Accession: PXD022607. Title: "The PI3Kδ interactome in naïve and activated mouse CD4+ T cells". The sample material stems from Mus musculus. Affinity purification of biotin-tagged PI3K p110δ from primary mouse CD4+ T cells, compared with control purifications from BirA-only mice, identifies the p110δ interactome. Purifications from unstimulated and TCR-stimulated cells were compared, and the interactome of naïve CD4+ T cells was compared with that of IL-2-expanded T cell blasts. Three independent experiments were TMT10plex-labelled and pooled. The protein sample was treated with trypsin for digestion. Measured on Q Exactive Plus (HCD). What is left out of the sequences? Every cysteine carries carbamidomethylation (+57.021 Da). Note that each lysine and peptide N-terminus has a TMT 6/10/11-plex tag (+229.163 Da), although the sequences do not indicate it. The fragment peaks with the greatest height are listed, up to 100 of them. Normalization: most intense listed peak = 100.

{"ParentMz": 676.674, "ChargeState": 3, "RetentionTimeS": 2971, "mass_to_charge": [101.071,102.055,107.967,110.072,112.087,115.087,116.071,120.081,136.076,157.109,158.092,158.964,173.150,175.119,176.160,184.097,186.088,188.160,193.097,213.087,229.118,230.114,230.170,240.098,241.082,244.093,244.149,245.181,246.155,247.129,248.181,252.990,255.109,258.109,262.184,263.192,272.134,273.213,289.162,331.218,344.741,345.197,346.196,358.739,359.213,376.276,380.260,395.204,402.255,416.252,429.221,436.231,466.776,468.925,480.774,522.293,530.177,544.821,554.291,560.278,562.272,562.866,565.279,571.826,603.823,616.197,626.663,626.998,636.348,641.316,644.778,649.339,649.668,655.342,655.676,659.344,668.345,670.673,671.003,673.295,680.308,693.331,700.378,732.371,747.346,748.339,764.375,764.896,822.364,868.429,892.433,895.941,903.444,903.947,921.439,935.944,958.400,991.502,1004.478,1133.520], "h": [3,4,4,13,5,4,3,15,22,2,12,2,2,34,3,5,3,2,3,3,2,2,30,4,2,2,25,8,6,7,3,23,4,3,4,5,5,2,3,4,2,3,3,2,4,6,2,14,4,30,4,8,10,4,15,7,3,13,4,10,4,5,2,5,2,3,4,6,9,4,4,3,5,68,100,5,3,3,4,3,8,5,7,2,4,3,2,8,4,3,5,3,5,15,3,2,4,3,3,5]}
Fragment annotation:
175.119  y1
289.162  y2
436.231  y3
693.331  y5
921.439  y7
359.213  b1
358.739  b2(2+)
416.252  b3(2+)
480.774  b4(2+)
554.291  b5(2+)
603.823  b6(2+)
668.345  b7(2+)
732.371  b8(2+)
157.109  y1-H2O
158.092  y1-NH3
272.134  y2-NH3
1004.478  y8-CH4SO
1133.520  y9-CH4SO
659.344  b7-H2O(2+)
331.218  a1
655.342  prec-CH4SO(3+)
670.673  prec-H2O(3+)
671.003  prec-NH3(3+)
101.071  immonium Q
102.055  immonium E
112.087  immonium R-NH3
120.081  immonium F
230.170  tag ion
655.676  prec-CH4SO(3+) M+1
Call: EKDEM[Oxidation]VEQEFNR - 99%
Elemental formula: C80[13C]8H140N20[15N]2O30S
Theoretical neutral mass: 2027.0036 Da
Intensity explained: 49%
Bonds covered: 11 of 11
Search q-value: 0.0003
From protein: Lysine-specific histone demethylase 1A (Kdm1a, Q6ZQ88)
Location: 374-385
Taxon: Mus musculus
Precursor neutral mass: 2027.000 Da
Order not fixed by the main ion series: none